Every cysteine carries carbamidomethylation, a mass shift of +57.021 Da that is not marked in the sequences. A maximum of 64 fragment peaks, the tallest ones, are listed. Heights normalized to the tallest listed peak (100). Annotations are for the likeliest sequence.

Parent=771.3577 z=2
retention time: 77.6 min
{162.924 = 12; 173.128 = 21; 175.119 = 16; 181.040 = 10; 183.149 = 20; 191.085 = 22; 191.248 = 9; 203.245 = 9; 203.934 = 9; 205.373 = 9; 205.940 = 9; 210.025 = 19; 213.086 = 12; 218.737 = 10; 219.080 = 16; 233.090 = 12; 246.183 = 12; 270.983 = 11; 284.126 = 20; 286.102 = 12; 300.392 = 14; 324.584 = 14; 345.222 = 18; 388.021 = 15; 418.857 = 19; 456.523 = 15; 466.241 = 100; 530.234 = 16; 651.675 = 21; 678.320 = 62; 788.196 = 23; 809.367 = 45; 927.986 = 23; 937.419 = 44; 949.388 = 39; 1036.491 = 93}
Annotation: 175.119: y1; 466.241: y4; 678.320: y6; 809.367: y7; 937.419: y8; 1036.491: y9; 219.080: b2; 191.085: a2; 213.086: int. PD
Peptide call: SMSTVVQMPDGSFR
Confidence in the match: 99%
Formula: C64H104N18O22S2; Calculated mass: 1540.7014 Da; Matched intensity: 49%; Cleavages seen: 7 of 13; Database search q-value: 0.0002; Neutral mass: 1540.701 Da

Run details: The sample: organism: Carassius carassius. The protein sample was treated with trypsin for digestion. Instrument of acquisition: Q Exactive.